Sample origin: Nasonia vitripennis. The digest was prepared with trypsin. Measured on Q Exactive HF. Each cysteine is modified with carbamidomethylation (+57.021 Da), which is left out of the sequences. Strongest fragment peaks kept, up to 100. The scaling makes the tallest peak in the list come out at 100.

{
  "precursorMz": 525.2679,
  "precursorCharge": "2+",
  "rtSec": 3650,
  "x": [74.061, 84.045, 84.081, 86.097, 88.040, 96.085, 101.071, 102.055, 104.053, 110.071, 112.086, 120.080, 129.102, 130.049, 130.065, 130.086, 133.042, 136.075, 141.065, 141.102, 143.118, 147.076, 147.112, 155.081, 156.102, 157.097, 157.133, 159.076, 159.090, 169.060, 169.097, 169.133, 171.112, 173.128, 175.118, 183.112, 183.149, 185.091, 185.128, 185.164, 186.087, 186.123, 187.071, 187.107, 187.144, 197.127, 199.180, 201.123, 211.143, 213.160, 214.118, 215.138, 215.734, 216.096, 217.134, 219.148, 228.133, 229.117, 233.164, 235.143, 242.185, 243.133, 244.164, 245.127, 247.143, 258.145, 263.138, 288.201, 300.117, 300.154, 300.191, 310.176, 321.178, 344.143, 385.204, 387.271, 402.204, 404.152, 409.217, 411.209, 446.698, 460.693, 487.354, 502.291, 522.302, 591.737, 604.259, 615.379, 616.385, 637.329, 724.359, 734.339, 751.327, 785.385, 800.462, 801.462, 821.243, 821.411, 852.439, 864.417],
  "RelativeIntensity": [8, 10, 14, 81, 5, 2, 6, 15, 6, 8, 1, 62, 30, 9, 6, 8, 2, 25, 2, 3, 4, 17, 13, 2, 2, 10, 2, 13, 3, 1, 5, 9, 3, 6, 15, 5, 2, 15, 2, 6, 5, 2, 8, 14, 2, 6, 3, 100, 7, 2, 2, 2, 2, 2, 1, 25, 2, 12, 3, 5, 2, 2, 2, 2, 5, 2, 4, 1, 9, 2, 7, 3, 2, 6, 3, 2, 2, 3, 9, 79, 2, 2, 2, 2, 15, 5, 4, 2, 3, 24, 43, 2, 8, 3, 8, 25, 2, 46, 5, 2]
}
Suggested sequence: DIPSDISFR
Probability correct: 99%
Alternative assignments: none close
Modifications: none; Precursor error: +2.2 ppm; Bond coverage: 6 of 8; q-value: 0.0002; Residues whose order the peaks leave open: D1-I2, S7-F8
Peak identities: {"86.097": "imm(L/I)", "88.040": "a(1)+", "112.086": "imm(R-NH3)", "120.080": "imm(F)", "157.097": "int PS-CO", "175.118": "y(1)+", "183.149": "int IP-CO", "185.091": "int PS", "201.123": "a(2)+", "211.143": "int IP", "229.117": "b(2)+", "300.117": "int PSD", "402.204": "y(7)-H2O++", "409.217": "y(3)+", "411.209": "y(7)++", "522.302": "y(4)+", "637.329": "y(5)+", "724.359": "y(6)+", "821.411": "y(7)+"}